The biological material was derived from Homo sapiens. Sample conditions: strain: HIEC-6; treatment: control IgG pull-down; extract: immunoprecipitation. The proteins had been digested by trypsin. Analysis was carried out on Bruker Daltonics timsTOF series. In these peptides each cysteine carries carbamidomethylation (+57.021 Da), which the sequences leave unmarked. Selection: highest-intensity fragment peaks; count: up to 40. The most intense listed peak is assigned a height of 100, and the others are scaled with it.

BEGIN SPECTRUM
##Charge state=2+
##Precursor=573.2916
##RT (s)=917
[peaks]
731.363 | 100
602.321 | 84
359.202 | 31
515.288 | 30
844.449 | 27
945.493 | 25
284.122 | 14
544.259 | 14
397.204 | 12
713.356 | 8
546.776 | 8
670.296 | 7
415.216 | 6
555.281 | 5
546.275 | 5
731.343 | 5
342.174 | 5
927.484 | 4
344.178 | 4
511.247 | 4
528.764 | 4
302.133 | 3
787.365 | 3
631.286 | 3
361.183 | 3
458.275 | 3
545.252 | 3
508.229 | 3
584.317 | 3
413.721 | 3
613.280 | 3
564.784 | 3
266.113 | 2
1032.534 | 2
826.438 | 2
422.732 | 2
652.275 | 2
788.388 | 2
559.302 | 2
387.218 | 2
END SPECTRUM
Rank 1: [Acetyl]-ASTLESGVPSR
Confidence: very likely, 90%
Other contenders: -
Theoretical neutral mass: 1144.5724 Da; Precursor error: -3.3 ppm; Share of listed intensity explained: 88%; Bond coverage: 8 of 10; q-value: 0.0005; Neutral mass: 1144.569 Da; Order not fixed by the main ion series: P9-R11
What each peak is:
284.122 b3-H2O
302.133 b3
342.174 y3-NH3
344.178 internal-TLE
359.202 y3
397.204 b4-H2O
413.721 y8-H2O(2+)
415.216 b4
422.732 y8(2+)
458.275 y4
515.288 y5
544.259 b5
564.784 p-NH3(2+)
584.317 y6-H2O
602.321 y6
613.280 b6-H2O
631.286 b6
670.296 b7-H2O
713.356 y7-H2O
731.363 y7
826.438 y8-H2O
844.449 y8
927.484 y9-H2O
945.493 y9
1032.534 y10